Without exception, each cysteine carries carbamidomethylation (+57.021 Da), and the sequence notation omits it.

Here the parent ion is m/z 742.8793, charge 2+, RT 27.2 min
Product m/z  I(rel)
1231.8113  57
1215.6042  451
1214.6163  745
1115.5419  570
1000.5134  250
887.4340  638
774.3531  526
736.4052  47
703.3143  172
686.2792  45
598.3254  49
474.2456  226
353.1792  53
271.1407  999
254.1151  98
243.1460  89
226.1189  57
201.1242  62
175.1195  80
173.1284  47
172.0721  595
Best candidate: NGVVDIIANDQGNR
P(correct): 99%
Precursor mass error: +4.1 ppm | Intensity explained: 88% | Cleavages seen: 9 of 13 | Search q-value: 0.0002 | Precursor neutral mass: 1483.744 Da
Explained peaks:
| m/z | ion |
|---|---|
| 175.1195 | y1 |
| 474.2456 | y4 |
| 703.3143 | y6 |
| 774.3531 | y7 |
| 887.4340 | y8 |
| 1000.5134 | y9 |
| 1115.5419 | y10 |
| 1214.6163 | y11 |
| 172.0721 | b2 |
| 271.1407 | b3 |
| 598.3254 | b6 |
| 686.2792 | y6-NH3 |
| 254.1151 | b3-NH3 |
| 353.1792 | b4-NH3 |
| 243.1460 | a3 |

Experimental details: Protease used: trypsin. Fragmentation | HCD.